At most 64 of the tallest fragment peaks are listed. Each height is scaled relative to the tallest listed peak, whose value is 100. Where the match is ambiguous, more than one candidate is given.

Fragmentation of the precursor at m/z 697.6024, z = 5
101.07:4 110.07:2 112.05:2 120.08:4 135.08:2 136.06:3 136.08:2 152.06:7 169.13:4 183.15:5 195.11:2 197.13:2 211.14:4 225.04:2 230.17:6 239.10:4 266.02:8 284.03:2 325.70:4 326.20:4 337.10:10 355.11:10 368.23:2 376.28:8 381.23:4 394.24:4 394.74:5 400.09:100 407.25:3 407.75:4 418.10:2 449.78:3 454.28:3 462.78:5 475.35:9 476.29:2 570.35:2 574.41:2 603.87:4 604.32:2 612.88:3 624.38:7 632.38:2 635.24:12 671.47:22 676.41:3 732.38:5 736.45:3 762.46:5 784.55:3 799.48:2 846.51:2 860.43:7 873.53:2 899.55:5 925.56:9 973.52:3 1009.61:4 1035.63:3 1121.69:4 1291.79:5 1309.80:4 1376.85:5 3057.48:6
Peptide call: (+229.16)-EGSTQQLQTTS(+79.97)PK(+229.16)PLVQQPILPVVK(+229.16)
Match probability: 65%
Other contenders: (+229.16)-EGSTQQLQT(+79.97)TSPK(+229.16)PLVQQPILPVVK(+229.16) (confidence 10%); (+229.16)-EGSTQQLQTT(+79.97)SPK(+229.16)PLVQQPILPVVK(+229.16) (confidence 10%)
Source protein: Isoform 3 of RNA-binding protein 26 (RBM26, Q5T8P6-3) | Location: 606-630 | Observed mass: 3482.976 Da
Matched peaks, taking the likeliest candidate:
mz,ion
101.07,imm(Q)
230.17,intact tag
376.28,y1
475.35,y2
574.41,y3
604.32,b4
671.47,y4
732.38,b5
784.55,y5
860.43,b6
973.52,b7

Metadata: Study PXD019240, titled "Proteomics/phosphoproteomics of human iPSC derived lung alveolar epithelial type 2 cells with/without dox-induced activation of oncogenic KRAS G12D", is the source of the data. This one is from Homo sapiens. Conditions of this sample: strain: iPSC line with NKX2-1 GFP and SFTPC tdTomato reporters; material: iPSC-derived alveolar epithelial type 2 cells; genotype: doxycycline-inducible KRAS G12D in AAVS1; extract: phosphopeptide enrichment; tmt mix: doxycycline vs vehicle. The protease here was trypsin. The spectra were recorded on Q Exactive HF-X. The software merged each recognised isotope cluster into one peak at charge 1.